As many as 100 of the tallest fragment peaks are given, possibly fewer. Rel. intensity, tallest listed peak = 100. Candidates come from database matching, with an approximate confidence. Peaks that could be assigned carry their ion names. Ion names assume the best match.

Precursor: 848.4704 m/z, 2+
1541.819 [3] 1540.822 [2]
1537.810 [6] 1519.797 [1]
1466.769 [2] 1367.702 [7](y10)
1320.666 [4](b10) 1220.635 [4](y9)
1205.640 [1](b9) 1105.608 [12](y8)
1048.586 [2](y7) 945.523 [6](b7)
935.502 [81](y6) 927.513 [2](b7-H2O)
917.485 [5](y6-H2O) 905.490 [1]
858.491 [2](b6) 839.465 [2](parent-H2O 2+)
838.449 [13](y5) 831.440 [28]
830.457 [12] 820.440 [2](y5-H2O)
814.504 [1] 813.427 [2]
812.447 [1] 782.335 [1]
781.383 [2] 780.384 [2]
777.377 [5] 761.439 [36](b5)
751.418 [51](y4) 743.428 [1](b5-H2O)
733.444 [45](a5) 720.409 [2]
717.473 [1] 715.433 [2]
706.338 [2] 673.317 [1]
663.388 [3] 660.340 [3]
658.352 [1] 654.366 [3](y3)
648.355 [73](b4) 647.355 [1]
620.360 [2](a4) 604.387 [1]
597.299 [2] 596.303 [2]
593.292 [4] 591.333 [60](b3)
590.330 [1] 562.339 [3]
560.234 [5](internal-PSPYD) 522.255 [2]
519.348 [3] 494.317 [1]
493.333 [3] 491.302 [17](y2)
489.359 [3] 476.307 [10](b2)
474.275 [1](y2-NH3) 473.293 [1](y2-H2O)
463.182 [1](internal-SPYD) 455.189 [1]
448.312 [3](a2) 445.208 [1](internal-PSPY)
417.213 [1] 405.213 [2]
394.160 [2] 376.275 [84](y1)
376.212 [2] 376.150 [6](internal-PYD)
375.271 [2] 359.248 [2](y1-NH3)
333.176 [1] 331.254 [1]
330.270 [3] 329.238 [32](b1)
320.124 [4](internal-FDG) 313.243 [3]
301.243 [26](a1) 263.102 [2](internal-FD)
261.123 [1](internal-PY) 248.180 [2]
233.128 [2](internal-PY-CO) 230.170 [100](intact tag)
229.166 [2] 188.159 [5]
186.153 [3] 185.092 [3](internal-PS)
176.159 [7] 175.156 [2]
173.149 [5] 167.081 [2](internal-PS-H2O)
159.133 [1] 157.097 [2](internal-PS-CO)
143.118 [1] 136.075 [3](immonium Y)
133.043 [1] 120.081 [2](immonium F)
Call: [TMT6plex]-VFDGIPSPYDK[TMT6plex] - 0.99
Mods: a TMT 6/10/11-plex tag on the N-terminus and a TMT 6/10/11-plex tag on K11 | Share of listed intensity explained: 82% | From protein: Large ribosomal subunit protein uL13 (RpL13A, Q9VNE9) | Protein positions: 106-116 | Neutral mass: 1694.926 Da

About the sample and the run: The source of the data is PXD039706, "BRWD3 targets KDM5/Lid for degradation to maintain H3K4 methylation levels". Taxonomy: Drosophila melanogaster. The sample: material: embryos; time: 18-24 h after egg laying; extract: anti-HA immunoprecipitation; mixed conditions: BRWD3-HA IP and Oregon-R control IP, 3 replicates each. Digested with trypsin. Setup: Orbitrap Fusion, HCD.